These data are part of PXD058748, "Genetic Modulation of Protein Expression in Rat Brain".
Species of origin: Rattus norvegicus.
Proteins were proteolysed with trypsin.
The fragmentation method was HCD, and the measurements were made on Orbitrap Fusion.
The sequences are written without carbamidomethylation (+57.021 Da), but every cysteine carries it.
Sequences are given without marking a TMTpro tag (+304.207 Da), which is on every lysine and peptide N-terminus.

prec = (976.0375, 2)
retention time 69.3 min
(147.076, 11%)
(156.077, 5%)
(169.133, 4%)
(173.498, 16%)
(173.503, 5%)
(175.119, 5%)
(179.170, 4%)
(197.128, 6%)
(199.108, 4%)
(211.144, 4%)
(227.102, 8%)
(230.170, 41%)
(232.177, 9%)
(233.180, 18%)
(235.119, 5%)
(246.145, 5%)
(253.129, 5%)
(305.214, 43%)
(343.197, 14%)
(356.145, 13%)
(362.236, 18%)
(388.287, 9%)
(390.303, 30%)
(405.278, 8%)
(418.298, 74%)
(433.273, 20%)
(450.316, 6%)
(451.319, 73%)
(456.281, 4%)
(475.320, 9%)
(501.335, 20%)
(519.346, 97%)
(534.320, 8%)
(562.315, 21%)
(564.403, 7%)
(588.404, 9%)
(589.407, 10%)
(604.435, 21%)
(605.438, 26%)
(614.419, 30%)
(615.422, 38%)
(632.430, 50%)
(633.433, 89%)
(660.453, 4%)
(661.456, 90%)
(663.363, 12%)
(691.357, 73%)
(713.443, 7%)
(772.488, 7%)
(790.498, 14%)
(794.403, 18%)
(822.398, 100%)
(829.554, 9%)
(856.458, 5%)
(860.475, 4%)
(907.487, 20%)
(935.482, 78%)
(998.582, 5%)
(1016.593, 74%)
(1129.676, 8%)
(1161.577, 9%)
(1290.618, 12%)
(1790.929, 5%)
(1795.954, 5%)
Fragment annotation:
y1 451.319
y2 564.403
y3 661.456
y4 790.498
y6 1016.593
y7 1129.676
b1 362.236
b2 433.273
b3 562.315
b4 691.357
b5 822.398
b6 935.482
b8 1161.577
b9 1290.618
y4-H2O 772.488
y6-H2O 998.582
a2 405.278
a3 534.320
a4 663.363
a5 794.403
a6 907.487
internal PE-CO 199.108
internal LP 211.144
internal PE 227.102
internal PEE 356.145
intact tag 305.214
Ranked matches:
#1 GAEEMLPEEPLK (very strong, 99%)
Mods: only the fixed ones; Molecular formula: C74[13C]14H145N15[15N]4O27S; Mass error: -1.3 ppm; Matched intensity: 51%; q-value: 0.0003; Protein match: Endoplasmic reticulum aminopeptidase 1 (Erap1, Q9JJ22); Measured neutral mass: 1950.060 Da; Order not shown by the fragments: P7-E8